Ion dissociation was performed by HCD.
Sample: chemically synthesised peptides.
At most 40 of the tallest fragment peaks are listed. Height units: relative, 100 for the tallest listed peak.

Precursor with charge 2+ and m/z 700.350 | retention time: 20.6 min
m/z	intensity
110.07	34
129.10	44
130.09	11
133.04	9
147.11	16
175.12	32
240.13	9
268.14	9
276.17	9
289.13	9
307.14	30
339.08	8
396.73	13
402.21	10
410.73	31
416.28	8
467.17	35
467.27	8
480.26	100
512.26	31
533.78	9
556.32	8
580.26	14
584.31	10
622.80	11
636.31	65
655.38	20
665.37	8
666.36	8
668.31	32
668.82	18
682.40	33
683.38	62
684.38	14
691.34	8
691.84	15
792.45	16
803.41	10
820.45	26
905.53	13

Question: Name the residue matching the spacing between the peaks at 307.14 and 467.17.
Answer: gap=160.03; residue=cysteine (C) with carbamidomethylation; residue mass=160.03

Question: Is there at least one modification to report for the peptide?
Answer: Yes. Reportable: carbamidomethylation on C9 and carbamidomethylation on C10.

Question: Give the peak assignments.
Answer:
* 147.11 = y1
* 307.14 = y2
* 467.17 = y3
* 580.26 = y4
* 636.31 = y10 2+
* 584.31 = b5
* 683.38 = b6
* 820.45 = b7
* 410.73 = b7 2+
* 467.27 = b8 2+
* 129.10 = y1-H2O
* 130.09 = y1-NH3
* 289.13 = y2-H2O
* 268.14 = b2-NH3
* 665.37 = b6-H2O
* 666.36 = b6-NH3
* 803.41 = b7-NH3
* 402.21 = b7-NH3 2+
* 556.32 = a5
* 655.38 = a6
* 691.34 = prec-H2O 2+
* 691.84 = prec-NH3 2+
* 110.07 = Imm-H
* 133.04 = Imm-C(cam)

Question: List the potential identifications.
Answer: QREGLVHLC[+57.0215]C[+57.0215]K (secure, 99%)

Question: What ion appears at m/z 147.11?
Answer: The annotation at m/z 147.11 is y1, which stands for the last residue (K), charge 1+.